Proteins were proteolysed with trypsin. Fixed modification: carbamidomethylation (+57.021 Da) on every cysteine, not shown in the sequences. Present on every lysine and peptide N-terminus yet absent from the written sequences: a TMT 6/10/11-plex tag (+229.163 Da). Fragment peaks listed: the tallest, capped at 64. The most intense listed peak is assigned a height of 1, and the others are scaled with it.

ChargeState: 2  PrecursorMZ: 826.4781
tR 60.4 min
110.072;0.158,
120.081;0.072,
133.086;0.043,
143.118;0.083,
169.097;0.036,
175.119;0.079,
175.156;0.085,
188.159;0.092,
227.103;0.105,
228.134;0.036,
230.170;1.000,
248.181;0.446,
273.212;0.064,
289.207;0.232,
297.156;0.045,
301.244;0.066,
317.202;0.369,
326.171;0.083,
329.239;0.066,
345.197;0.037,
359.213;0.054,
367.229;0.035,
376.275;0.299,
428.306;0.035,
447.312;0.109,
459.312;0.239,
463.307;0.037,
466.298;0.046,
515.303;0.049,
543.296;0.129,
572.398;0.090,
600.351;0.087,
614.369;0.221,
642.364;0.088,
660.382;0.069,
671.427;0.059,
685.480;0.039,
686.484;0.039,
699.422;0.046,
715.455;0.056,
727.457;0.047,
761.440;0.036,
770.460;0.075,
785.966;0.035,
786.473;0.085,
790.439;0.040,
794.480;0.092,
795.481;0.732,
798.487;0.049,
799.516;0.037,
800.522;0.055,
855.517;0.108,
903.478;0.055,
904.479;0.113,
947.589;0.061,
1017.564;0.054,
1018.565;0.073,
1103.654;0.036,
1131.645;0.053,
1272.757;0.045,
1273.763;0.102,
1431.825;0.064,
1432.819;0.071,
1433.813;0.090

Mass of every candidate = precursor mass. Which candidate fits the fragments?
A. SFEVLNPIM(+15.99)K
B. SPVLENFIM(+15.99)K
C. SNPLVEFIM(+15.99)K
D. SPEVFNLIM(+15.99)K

Answer: D

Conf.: 98%
Matched peaks:
m/z 120.081: F immonium
m/z 230.170: tag ion
m/z 289.207: a1
m/z 317.202: b1
m/z 376.275: y1
m/z 459.312: y2-CH4SO
m/z 515.303: a3
m/z 543.296: b3
m/z 572.398: y3-CH4SO
m/z 642.364: b4
m/z 685.480: y4-CH4SO
m/z 794.480: parent-CH4SO(2+)
m/z 903.478: b6
Probably co-isolated: VVADIAGVPAQINIAEVRKPELDAK, 4+, precursor 826.74. Ions: b2 428.306, y2 447.312, b4 614.369, b5 727.457, b6 798.487, b7 855.517